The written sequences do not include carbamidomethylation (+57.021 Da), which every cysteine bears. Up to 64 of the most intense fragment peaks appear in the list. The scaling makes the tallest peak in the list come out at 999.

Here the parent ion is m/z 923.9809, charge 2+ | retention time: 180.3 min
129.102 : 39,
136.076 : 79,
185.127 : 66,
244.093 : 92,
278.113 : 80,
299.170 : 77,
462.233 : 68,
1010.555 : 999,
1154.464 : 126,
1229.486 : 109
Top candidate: LANYEFVPPNIEAELK
Assignment confidence: 90%
Mods: none | Elemental formula: C86H131N19O26 | Share of listed intensity explained: 81% | Backbone bonds with an ion: 4 of 15 | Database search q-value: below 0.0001 | Protein match: Elongation factor G, mitochondrial (THAPSDRAFT_25629, B8CET1) | Protein positions: 765-780 | Neutral mass: 1845.947 Da
Fragment annotation: 1010.56 -> y9 | 278.11 -> internal NY | 136.08 -> imm Y | 299.17 -> b3 | 462.23 -> b4 | 185.13 -> b2 | 129.10 -> y1-H2O

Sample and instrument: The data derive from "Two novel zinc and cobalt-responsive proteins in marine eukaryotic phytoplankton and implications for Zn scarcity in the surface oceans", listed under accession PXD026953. Recorded for this sample: organism: Thalassiosira pseudonana; strain: CCMP1335; material: whole cells; treatment: zinc added (no cobalt); time: log phase; medium: EDTA-buffered trace metal seawater medium. Cleavage enzyme: trypsin. MS/MS acquired on Q Exactive.